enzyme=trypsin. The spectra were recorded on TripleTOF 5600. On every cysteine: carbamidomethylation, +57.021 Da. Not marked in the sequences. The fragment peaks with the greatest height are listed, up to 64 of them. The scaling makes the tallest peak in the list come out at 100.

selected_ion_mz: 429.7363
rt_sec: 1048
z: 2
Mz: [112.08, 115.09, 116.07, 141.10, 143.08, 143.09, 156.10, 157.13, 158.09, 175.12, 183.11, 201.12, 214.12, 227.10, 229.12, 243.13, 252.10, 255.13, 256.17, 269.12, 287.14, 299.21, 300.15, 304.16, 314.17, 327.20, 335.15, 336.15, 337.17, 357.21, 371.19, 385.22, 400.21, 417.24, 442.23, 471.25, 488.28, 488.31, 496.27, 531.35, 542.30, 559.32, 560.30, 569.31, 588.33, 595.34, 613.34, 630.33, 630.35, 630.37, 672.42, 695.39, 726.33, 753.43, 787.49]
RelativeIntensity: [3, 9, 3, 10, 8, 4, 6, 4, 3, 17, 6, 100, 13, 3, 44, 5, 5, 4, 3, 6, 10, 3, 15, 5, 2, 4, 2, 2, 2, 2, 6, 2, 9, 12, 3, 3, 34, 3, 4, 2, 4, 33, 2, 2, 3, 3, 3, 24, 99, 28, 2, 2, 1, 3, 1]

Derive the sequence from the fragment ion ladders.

The neutral mass calculated from the precursor m/z 429.7363 and charge 2+ is 857.458 Da.

y-ion ladder, read starting at the C-terminus, from H2O plus a proton (19.018):
y1 175.12: +156.10 = R
y2 304.16: +129.04 = E
y3 417.24: +113.08 = L/I
y4 488.28: +71.04 = A
y5 559.32: +71.04 = A
y6 630.35: +71.03 = A
Mass difference, last y ion to MH+: 228.12 = maybe D + L/I, or E + V; order not shown

The b series goes from the N-terminus, and its starting value is a proton (1.007):
b2 229.12: +228.11 = maybe D + L/I, or E + V, or M + P; order not shown
b3 300.15: +71.03 = A
b4 371.19: +71.04 = A
b5 442.23: +71.04 = A
(MH+ - H2O) less the final b ion: 398.22 = a gap that this step does not resolve

What the steps support is [228.11]AAALER; they leave the rest open. Each L may be isoleucine.

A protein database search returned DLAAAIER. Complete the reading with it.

228.11: DL, 228.111 by calculation
Peptide mass: 857.461 Da (calculated).

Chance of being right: 99%
Annotation: 175.12 -> y1, 304.16 -> y2, 417.24 -> y3, 488.28 -> y4, 559.32 -> y5, 630.35 -> y6, 229.12 -> b2, 300.15 -> b3, 371.19 -> b4, 442.23 -> b5, 158.09 -> y1-NH3, 287.14 -> y2-NH3, 400.21 -> y3-NH3, 471.25 -> y4-NH3, 542.30 -> y5-NH3, 613.34 -> y6-NH3, 201.12 -> a2, 214.12 -> int. AAA, 243.13 -> int. IE, 314.17 -> int. AIE